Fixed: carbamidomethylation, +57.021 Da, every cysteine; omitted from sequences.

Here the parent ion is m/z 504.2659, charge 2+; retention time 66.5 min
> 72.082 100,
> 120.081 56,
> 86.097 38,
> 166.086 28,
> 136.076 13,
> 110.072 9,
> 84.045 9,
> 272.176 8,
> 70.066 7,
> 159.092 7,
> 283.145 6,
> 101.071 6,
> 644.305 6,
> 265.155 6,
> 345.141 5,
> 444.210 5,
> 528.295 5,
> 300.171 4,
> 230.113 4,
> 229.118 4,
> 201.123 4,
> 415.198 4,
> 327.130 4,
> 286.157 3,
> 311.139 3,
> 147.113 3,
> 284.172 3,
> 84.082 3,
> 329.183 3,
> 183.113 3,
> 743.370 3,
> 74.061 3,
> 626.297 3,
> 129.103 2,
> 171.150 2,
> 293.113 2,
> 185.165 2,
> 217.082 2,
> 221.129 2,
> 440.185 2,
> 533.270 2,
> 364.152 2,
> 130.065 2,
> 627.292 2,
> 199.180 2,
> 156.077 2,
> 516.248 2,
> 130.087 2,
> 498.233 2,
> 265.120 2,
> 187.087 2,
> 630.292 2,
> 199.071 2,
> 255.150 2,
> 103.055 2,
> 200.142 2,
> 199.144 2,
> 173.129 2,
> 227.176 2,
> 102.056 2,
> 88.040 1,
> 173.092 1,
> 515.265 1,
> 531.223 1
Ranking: {"WIDTQVVF": "99%"}
Molecular formula: C49H70N10O13 | Calculated monoisotopic mass: 1006.5124 Da | Mass error: +4.8 ppm | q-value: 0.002 | Residues whose order the peaks leave open: W1-I2
Assignments: 72.082 [immonium V], 74.061 [immonium T], 84.045 [immonium Q-NH3], 86.097 [immonium L/I], 88.040 [immonium D], 101.071 [immonium Q], 120.081 [immonium F], 159.092 [immonium W], 166.086 [y1], 171.150 [internal-VV-CO], 199.071 [internal-DT-H2O], 199.144 [internal-VV], 201.123 [internal-ID-CO], 217.082 [internal-DT], 229.118 [internal-ID], 230.113 [internal-TQ], 265.155 [y2], 272.176 [a2], 300.171 [b2], 327.130 [internal-DTQ-H2O], 329.183 [internal-TQV], 345.141 [internal-DTQ], 415.198 [b3], 444.210 [internal-DTQV], 498.233 [b4-H2O], 516.248 [b4], 626.297 [b5-H2O], 644.305 [b5], 743.370 [b6]

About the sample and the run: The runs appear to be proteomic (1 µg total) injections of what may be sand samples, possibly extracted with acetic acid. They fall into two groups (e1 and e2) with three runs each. The peptides result from digestion with trypsin. Fragmentation method: HCD.